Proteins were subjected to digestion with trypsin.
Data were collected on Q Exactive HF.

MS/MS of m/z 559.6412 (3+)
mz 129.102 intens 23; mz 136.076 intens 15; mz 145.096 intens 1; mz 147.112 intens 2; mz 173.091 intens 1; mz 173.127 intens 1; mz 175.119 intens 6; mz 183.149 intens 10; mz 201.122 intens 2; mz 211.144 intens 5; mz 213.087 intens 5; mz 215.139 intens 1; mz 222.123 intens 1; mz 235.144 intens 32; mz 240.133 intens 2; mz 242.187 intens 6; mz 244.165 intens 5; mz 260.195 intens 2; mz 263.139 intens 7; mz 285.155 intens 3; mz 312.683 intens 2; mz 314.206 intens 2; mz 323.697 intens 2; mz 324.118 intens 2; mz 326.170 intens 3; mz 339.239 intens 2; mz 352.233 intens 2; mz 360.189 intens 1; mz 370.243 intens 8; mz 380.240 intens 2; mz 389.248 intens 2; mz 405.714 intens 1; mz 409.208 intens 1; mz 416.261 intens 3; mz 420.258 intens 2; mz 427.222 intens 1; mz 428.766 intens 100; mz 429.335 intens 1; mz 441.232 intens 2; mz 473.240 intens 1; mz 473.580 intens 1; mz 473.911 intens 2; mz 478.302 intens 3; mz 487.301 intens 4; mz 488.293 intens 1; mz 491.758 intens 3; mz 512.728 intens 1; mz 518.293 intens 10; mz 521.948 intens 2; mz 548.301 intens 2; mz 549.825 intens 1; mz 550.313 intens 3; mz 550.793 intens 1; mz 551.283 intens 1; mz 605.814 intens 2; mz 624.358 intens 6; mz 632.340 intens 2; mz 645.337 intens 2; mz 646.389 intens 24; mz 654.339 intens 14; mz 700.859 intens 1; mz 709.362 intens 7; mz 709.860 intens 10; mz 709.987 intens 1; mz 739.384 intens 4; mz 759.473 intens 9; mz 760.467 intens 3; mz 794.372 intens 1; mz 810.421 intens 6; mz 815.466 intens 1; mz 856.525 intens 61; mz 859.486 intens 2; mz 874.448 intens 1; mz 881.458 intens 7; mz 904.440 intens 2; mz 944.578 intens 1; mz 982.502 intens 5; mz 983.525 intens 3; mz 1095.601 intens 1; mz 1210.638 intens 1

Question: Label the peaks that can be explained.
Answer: 175.119 (y1 +R), 416.261 (y4 +AAV), 487.301 (y5 +A), 624.358 (y6 +H), 312.683 (y6(2+)), 739.384 (y7 +D), 810.421 (y8 +A), 405.714 (y8(2+)), 881.458 (y9 +A), 441.232 (y9(2+)), 982.502 (y10 +T), 491.758 (y10(2+)), 1095.601 (y11 +L), 548.301 (y11(2+)), 605.814 (y12(2+) +D), 654.339 (y13(2+) +P), 521.948 (y15(3+) +KQ), 242.187 (b2 +IK), 370.243 (b3 +Q), 645.337 (y13-H2O(2+)), 709.362 (y14-H2O(2+)), 709.860 (y14-NH3(2+)), 352.233 (b3-H2O), 326.170 (int PDL), 427.222 (int PDLT)

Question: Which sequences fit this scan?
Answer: IKQPDLTAADHAAAVR 99%